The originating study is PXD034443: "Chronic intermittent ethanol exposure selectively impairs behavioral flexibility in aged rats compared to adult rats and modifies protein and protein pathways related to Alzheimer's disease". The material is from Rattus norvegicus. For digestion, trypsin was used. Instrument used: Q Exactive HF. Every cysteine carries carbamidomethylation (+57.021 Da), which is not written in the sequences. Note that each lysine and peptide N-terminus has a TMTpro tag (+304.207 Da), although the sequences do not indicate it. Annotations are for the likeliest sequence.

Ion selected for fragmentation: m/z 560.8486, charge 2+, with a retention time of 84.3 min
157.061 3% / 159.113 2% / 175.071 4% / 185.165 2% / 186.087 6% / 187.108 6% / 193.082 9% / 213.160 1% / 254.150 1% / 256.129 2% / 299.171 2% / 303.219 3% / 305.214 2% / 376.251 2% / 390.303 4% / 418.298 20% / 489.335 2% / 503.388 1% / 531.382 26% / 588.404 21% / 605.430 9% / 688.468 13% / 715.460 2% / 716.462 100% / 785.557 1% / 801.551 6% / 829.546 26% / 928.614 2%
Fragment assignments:
ion	m/z
y2 +SS	193.082
b1 +L	418.298
b2 +I	531.382
b3 +G	588.404
b4 +Q	716.462
b5 +I	829.546
b6 +V	928.614
y2-H2O	175.071
a1	390.303
a2	503.388
a4	688.468
a5	801.551
int. VS-CO	159.113
int. IV-CO	185.165
int. GQ	186.087
int. VS	187.108
int. IV	213.160
int. IGQ	299.171
tag ion	305.214
Top hit: LIGQIVSS
How sure: high, 99%
Modified residues: only the fixed ones | Calculated monoisotopic mass: 1119.6824 Da | Precursor error: +0.2 ppm | Matched intensity: 91% | Specificity: one end was not made by the enzyme | Residues whose order the peaks leave open: none